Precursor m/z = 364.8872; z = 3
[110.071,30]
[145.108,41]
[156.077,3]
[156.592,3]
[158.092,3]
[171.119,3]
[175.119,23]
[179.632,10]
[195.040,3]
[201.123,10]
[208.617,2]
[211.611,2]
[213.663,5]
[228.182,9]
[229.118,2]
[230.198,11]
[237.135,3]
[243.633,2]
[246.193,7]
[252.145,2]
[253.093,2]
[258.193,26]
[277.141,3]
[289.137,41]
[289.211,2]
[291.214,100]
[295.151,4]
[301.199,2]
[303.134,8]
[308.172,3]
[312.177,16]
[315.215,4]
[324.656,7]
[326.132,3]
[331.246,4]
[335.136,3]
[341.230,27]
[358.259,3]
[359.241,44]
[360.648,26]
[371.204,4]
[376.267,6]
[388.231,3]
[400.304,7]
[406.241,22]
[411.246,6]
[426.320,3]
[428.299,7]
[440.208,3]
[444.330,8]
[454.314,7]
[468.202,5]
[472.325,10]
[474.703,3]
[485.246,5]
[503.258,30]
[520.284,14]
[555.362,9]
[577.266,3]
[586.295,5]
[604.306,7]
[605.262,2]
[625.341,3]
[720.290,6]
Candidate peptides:
#1 (+144.10)-ITITNDK(+144.10) - firm
Molecular formula: C42[13C]6H85N11[15N]2O15 | Precursor error: -3.0 ppm | Backbone bonds with an ion: 6 of 6 | Stretches of unproven order: none
Peak identities: cleaved tag at 145.108 | a_1 at 230.198 | b_1 at 258.193 | y_1 at 291.214 | a_2 at 331.246 | b_2-H2O at 341.230 | b_2 at 359.241 | y_2-H2O at 388.231 | y_2 at 406.241 | a_3 at 444.330 | b_3-H2O at 454.314 | b_3 at 472.325 | y_3-NH3 at 503.258 | y_3 at 520.284 | b_4-H2O at 555.362 | y_4-NH3 at 604.306

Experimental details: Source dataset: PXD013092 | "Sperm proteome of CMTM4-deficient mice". The specimen is from Mus musculus. The sample: material: sperm; itraq mix: Cmtm4 knockout and wild type. The proteins underwent trypsin digestion. The data come from Q Exactive.